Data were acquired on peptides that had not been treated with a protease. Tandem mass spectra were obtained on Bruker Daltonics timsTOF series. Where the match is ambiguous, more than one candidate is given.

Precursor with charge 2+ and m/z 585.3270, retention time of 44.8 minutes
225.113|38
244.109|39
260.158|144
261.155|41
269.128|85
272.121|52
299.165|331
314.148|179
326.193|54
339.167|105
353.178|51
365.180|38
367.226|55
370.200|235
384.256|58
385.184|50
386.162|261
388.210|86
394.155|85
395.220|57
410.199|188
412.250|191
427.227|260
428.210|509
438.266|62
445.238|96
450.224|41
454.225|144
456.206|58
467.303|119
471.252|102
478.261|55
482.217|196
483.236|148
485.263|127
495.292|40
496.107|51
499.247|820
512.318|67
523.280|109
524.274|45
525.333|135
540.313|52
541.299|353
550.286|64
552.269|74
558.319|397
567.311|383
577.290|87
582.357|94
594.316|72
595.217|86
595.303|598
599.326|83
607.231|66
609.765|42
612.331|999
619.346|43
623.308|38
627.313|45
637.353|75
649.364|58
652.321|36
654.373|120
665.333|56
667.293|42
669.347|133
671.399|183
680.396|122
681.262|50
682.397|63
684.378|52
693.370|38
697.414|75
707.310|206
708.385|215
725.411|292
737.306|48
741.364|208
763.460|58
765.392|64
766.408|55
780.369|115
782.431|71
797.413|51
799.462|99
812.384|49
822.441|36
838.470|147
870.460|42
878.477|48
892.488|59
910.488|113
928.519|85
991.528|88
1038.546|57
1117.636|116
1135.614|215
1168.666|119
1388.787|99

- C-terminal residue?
  L/I (leucine or isoleucine).

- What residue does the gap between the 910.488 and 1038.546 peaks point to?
  Measured gap 128.058 versus residue mass 128.059: a match to glutamine (Q).

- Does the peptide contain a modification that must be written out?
  The answer is no.

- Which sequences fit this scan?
  AELNAIIGQQL (near certain)

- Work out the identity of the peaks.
  260.158 → y2
388.210 → y3
445.238 → y4
558.319 → y5
671.399 → y6
428.210 → b4
499.247 → b5
612.331 → b6
725.411 → b7
782.431 → b8
910.488 → b9
1038.546 → b10
370.200 → y3-H2O
427.227 → y4-H2O
541.299 → y5-NH3
654.373 → y6-NH3
410.199 → b4-H2O
482.217 → b5-NH3
594.316 → b6-H2O
595.303 → b6-NH3
708.385 → b7-NH3
892.488 → b9-H2O
471.252 → a5
697.414 → a7
299.165 → internal-LNA
314.148 → internal-GQQ
412.250 → internal-LNAI